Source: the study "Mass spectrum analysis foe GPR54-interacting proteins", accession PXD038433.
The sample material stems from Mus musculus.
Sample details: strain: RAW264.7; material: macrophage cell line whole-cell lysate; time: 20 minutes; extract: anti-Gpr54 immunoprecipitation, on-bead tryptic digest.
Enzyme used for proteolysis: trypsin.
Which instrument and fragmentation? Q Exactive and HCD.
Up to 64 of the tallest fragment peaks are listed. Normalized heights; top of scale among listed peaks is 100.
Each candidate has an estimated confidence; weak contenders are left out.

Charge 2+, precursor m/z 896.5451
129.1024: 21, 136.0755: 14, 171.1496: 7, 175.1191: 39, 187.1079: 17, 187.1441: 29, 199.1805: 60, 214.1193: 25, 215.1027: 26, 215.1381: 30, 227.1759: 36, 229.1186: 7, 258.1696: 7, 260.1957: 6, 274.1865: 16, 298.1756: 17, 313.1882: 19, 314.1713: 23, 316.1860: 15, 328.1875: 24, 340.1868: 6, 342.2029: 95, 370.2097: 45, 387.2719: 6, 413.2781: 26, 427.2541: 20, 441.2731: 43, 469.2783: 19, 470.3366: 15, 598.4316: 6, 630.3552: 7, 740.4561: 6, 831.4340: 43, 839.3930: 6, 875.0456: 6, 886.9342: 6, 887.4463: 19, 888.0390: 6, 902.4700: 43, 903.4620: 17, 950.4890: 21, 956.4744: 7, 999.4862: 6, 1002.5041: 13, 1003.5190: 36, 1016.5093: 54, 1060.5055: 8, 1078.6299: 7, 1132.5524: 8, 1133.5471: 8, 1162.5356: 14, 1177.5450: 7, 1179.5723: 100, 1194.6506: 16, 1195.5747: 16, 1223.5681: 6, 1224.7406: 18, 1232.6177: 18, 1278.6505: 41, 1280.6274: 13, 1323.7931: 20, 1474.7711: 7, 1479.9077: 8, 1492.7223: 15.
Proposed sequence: [Carbamyl]-AVVGVVAGGGRIDKPILK, 0.35
Ion assignments: 129.1024: y1-H2O+, 214.1193: b2+, 260.1957: y2+, 313.1882: b3+, 370.2097: b4+, 469.2783: b5+, 470.3366: y4+, 598.4316: y5+, 740.4561: y15++, 888.0390: parent-NH3++, 1194.6506: b13+, 1224.7406: y12+, 1479.9077: y15+